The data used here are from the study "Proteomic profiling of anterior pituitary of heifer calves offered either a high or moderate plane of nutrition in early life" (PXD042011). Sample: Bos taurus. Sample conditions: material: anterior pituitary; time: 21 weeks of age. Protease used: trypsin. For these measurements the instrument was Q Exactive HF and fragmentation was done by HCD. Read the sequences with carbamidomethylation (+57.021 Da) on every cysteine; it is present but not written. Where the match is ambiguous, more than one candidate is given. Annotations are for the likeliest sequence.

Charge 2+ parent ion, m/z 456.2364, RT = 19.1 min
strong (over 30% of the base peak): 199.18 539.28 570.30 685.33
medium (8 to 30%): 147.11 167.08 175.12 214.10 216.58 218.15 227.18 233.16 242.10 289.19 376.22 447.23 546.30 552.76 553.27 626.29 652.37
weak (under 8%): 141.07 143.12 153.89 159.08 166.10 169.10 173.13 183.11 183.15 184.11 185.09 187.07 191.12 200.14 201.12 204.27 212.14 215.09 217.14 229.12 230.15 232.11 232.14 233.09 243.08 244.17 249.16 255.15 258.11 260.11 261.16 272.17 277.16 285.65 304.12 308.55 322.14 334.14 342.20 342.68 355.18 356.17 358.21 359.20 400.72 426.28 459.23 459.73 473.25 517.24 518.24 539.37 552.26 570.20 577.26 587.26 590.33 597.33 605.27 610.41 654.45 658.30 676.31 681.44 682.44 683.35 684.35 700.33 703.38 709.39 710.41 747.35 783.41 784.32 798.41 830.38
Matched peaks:
539.28,y5
376.22,y4
652.37,y6
147.11,y1
242.10,b2-H2O
218.15,y2
447.23,p-H2O²⁺
289.19,y3
201.12,y2-NH3
200.14,y2-H2O
355.18,b3-H2O
676.31,b6-H2O
747.35,b7-H2O
232.11,a2
322.14,internal-YSA
518.24,b4-H2O
260.11,b2
243.08,b2-NH3
356.17,b3-NH3
605.27,b5-H2O
783.41,y7
358.21,y4-H2O
Likeliest peptide: QMIYSAAK
Est. probability: 99%
Modifications: none
Chemical formula: C40H66N10O12S
Calculated mass: 910.4582 Da
Precursor error: +0.0 ppm
Bond coverage: 7 of 7
Taxon: Bos taurus
Observed mass: 910.458 Da